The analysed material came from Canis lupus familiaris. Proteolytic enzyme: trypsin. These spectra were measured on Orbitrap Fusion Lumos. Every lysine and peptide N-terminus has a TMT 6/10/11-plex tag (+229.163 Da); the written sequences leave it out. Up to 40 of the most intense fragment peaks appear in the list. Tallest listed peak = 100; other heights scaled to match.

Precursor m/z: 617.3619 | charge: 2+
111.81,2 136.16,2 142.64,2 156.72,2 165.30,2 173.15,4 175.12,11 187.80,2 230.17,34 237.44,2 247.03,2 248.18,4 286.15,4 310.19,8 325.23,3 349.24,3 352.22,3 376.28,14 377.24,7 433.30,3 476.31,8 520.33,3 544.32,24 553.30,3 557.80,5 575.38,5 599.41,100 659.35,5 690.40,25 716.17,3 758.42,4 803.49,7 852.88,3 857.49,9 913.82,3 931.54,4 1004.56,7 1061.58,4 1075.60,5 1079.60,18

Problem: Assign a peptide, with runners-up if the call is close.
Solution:
- FVVDLQQR, probability 0.99

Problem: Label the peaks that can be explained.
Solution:
- y1, 175.12
- whole tag, 230.17
- y2-NH3, 286.15
- a1, 349.24
- b1, 377.24
- b2, 476.31
- y4, 544.32
- b3, 575.38
- y5, 659.35
- b4, 690.40
- y6, 758.42
- b5, 803.49
- y7, 857.49
- b6, 931.54